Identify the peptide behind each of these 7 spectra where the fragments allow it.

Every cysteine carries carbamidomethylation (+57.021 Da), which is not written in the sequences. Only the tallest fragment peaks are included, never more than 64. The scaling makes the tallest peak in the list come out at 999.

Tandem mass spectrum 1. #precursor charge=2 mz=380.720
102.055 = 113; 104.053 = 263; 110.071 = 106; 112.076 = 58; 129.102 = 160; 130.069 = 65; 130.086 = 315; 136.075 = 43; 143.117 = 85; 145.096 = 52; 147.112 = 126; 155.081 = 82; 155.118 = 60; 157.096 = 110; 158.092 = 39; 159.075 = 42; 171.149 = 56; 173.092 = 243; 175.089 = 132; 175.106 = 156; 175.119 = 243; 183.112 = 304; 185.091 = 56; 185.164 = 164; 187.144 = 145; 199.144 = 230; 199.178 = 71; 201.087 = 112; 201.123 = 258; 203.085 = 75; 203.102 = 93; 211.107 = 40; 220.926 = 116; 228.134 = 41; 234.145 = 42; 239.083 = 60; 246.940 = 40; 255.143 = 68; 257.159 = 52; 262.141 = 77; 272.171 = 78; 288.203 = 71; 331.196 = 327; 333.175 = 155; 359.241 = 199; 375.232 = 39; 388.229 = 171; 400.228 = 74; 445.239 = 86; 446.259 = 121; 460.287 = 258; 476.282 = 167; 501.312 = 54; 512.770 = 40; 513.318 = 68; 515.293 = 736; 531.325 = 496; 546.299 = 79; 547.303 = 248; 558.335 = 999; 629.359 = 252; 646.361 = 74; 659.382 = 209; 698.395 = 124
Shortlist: {"TTGINVR": "high, 90%"}
Peak assignments:
175.119	y1
388.229	y3
501.312	y4
558.335	y5
659.382	y6
203.102	b2
158.092	y1-NH3
257.159	y2-NH3
185.091	b2-H2O
175.106	a2

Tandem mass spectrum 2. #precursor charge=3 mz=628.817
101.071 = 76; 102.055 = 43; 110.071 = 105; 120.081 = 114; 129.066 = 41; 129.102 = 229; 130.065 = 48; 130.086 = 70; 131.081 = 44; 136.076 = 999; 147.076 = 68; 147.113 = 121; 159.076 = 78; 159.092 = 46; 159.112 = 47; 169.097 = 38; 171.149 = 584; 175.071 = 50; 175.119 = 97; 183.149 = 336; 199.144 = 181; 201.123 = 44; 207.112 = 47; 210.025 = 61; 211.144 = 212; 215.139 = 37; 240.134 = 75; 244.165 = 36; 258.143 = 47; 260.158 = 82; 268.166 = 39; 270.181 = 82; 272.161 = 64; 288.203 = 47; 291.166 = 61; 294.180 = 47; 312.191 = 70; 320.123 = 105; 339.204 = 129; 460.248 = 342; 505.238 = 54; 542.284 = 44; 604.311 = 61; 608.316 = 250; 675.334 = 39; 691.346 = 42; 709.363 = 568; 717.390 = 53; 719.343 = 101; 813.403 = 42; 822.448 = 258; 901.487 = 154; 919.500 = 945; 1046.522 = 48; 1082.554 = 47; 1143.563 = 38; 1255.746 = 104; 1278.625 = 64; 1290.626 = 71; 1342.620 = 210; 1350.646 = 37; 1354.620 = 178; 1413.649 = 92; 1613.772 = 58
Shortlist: unknown

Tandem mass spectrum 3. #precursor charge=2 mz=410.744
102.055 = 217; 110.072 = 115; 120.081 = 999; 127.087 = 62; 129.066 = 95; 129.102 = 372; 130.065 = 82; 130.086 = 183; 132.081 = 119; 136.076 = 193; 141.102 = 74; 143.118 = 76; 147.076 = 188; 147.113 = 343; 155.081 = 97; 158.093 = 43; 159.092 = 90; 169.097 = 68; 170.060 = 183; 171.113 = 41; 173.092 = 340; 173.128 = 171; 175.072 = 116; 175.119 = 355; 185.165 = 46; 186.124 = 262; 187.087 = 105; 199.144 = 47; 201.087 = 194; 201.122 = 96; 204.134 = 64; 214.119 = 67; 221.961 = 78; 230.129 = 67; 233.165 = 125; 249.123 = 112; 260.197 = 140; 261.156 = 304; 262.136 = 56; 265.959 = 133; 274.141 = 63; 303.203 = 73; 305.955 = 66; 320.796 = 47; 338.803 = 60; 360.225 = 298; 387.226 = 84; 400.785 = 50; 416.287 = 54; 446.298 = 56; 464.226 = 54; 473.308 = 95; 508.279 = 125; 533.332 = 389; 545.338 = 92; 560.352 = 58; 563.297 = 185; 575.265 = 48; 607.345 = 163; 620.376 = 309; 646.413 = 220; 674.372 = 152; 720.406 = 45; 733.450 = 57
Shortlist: {"SSISSVLK": "high, 95%"}
Peak assignments:
147.113	y1
260.197	y2
446.298	y4
533.332	y5
646.413	y6
733.450	y7
175.072	b2
674.372	b7
129.102	y1-H2O
130.086	y1-NH3
147.076	a2

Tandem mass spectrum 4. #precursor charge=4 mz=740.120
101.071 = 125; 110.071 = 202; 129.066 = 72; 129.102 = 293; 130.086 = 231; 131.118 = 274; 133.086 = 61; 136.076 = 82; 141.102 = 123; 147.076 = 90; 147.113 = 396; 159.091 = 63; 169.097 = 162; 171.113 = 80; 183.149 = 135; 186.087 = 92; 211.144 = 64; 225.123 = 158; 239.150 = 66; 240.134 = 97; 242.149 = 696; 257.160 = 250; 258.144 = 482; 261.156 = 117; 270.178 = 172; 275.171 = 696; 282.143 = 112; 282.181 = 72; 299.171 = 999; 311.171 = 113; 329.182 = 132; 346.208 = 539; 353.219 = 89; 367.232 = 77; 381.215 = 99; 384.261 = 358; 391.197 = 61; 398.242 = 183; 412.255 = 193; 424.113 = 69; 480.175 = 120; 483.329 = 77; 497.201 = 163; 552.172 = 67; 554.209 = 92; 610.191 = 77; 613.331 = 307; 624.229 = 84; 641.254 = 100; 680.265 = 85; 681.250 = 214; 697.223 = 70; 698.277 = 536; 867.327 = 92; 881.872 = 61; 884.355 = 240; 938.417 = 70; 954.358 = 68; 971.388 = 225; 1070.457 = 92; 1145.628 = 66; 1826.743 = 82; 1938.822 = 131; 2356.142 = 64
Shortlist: no reliable match

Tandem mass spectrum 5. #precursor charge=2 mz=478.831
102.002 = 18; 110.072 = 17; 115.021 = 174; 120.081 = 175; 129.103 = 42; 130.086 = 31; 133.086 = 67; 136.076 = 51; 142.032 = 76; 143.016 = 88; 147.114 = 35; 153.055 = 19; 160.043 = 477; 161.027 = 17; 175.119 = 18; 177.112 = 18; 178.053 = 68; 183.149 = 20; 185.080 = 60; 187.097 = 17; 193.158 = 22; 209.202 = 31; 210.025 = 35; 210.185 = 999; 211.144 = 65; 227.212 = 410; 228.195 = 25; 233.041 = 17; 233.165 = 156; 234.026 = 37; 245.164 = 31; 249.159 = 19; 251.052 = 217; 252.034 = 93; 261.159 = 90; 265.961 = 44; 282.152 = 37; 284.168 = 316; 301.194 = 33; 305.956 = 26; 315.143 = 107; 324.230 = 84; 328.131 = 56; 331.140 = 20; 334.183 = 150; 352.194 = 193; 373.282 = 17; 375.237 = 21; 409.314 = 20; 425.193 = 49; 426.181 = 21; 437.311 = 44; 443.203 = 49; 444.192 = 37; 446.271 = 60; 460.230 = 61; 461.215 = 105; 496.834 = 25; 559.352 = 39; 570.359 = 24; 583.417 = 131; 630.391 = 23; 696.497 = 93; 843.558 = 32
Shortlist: {"LFLPLILK": "moderate, 70%"}
Peak assignments:
147.114	y1
373.282	y3
583.417	y5
696.497	y6
843.558	y7
261.159	b2
129.103	y1-H2O
130.086	y1-NH3
233.165	a2
120.081	imm F

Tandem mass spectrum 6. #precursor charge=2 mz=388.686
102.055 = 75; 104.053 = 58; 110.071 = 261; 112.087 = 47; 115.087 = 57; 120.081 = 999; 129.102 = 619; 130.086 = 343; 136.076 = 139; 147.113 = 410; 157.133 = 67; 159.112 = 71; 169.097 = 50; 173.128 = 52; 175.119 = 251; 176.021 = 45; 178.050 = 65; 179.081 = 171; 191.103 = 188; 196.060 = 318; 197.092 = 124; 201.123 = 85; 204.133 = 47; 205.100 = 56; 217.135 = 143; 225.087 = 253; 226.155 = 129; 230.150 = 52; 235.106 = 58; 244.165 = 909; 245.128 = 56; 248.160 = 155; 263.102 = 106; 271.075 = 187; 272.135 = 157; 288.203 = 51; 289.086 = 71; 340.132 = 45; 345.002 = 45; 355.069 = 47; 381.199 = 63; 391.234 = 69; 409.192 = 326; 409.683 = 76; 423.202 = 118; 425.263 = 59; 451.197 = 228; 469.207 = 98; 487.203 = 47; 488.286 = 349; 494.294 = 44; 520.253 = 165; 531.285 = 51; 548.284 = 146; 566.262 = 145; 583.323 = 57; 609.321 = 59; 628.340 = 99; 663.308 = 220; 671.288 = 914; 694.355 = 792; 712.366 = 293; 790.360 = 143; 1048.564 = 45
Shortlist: no confident match

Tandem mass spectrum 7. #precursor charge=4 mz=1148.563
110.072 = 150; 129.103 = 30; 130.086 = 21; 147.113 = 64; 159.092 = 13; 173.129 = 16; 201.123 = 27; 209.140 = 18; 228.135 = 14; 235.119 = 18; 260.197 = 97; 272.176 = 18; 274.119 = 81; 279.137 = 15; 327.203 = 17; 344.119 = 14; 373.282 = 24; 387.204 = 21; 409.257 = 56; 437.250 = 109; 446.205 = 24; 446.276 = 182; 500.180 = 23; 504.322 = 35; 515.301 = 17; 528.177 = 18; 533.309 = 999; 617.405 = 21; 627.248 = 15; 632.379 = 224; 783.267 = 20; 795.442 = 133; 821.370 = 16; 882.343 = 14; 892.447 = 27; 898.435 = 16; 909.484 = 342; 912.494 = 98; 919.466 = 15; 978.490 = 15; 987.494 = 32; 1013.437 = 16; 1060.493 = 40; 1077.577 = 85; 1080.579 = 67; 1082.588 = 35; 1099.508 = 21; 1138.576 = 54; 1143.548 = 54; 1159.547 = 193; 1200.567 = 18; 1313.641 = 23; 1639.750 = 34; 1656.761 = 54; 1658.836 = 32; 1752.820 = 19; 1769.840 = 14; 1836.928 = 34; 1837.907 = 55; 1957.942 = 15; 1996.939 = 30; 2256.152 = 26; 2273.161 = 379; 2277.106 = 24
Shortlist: unassigned

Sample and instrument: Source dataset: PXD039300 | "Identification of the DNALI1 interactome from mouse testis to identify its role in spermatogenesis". The biological material was derived from Mus musculus. Testis lysate immunoprecipitated with anti-DNALI1 antibody and protein A/G beads; eluates acetone-precipitated, trypsin-digested; nanoLC on C18 PepMap 25 cm column, 53 min gradient, Orbitrap Fusion, HCD data-dependent acquisition. Proteolysis: trypsin. Fragments with a clear isotope pattern were recalculated as singly charged ions.